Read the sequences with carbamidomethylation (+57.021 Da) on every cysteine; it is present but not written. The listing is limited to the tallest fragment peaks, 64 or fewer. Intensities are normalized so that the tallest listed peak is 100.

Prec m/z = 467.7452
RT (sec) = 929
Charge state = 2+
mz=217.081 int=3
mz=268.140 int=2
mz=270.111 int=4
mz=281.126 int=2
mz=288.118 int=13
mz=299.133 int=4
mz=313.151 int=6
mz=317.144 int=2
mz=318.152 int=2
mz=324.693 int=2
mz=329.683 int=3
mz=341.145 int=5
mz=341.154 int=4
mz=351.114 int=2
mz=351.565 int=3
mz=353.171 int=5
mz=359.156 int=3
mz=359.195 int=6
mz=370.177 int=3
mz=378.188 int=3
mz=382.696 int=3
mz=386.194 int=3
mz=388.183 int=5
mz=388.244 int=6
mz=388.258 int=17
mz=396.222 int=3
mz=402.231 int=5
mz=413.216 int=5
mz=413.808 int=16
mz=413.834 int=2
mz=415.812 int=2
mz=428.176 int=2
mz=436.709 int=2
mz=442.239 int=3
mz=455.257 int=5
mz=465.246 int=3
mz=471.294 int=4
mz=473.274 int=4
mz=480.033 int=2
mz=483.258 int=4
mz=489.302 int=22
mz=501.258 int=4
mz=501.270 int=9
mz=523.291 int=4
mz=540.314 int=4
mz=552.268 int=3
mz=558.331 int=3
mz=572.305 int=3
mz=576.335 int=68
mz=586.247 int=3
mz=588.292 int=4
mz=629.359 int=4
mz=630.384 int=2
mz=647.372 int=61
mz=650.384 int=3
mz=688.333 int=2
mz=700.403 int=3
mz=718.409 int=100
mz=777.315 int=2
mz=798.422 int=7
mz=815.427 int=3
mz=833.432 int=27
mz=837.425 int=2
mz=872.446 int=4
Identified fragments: y4 (388.258); y5 +T (489.302); y6 +S (576.335); y7 +A (647.372); y8 +A (718.409); y9 +D (833.432); b2 +TD (217.081); b3 +A (288.118); b4 +A (359.156); y5-H2O (471.294); y7-H2O (629.359); y8-H2O (700.403); y9-H2O (815.427); b3-H2O (270.111); b4-H2O (341.145); b5-H2O (428.176); b7-H2O (586.247); internal ASTG (317.144)
Best candidate: TDAASTGLAK
Confidence in the match: near certain
Elemental formula: C38H67N11O16; Calculated mass: 933.4767 Da; Error: -0.9 ppm; Matched intensity: 66%; Taxon: Caulobacter vibrioides

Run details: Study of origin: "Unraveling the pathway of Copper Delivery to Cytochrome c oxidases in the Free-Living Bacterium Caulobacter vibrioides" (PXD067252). The origin of the sample is Caulobacter vibrioides NA1000. Conditions of this sample: strain: NA1000; material: whole cells. The digest was prepared with trypsin. Instrument used: timsTOF Pro.